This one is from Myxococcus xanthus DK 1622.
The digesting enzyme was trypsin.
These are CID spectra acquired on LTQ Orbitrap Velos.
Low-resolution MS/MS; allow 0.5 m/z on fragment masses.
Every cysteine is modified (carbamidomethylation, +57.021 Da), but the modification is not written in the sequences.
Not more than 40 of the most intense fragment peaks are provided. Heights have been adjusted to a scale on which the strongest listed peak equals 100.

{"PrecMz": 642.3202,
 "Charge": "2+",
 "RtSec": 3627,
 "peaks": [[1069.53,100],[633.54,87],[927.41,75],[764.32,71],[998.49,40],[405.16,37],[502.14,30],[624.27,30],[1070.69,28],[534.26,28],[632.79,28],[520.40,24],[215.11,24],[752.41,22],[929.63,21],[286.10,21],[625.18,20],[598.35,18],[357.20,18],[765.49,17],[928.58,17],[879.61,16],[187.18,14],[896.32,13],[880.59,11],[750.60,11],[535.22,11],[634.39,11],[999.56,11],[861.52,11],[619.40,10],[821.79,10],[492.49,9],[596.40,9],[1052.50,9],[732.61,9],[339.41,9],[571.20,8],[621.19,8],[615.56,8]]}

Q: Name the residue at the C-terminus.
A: Residue: lysine (K).

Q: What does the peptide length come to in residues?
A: 13 residues in total.

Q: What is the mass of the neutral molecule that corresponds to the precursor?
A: The neutral mass is 1282.626 Da, from (m/z − 1.00728) × 2.

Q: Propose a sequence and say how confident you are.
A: TLAAYMVEGGGSK, probability 99%

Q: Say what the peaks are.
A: a2 = 187.18 | b2 = 215.11 | b3 = 286.10 | b4 = 357.20 | y5 = 405.16 | b5-H2O = 502.14 | b5 = 520.40 | y6 = 534.26 | y6 13C = 535.22 | precursor-H2O^2 = 633.54 | y8 = 764.32 | y8 13C = 765.49 | b8-H2O = 861.52 | y9 = 927.41 | y9 13C = 928.58 | y10 = 998.49 | y10 13C = 999.56 | y11-NH3 = 1052.50 | y11 = 1069.53 | y11 13C = 1070.69

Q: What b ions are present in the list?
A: b2, b3, b4 and b5.